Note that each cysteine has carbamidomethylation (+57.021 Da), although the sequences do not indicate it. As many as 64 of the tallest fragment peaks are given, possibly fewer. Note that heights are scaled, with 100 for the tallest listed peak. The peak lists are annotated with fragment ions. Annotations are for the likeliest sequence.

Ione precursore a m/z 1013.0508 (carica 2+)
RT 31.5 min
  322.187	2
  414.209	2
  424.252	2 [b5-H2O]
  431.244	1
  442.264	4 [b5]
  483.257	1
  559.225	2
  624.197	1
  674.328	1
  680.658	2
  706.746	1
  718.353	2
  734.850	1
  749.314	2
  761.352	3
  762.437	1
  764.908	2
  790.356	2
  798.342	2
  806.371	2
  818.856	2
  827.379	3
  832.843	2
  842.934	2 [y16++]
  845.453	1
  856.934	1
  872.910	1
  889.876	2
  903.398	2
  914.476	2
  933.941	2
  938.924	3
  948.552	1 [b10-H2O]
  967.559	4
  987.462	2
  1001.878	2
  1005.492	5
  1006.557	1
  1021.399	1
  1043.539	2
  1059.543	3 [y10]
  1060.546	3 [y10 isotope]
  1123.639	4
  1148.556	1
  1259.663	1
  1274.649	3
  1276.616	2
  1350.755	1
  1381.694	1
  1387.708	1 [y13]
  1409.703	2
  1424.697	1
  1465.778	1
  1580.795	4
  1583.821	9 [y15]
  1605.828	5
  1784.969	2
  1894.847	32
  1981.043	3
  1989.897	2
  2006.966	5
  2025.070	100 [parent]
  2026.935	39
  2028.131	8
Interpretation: LGAVTPVITNPDENLSLSGK (0.60) or another sequence or form (0.40)

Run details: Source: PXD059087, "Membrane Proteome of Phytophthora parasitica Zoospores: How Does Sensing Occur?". The sample is from Phytophthora nicotianae. Proteins were cut into peptides with trypsin. The mass spectrometer was timsTOF Pro.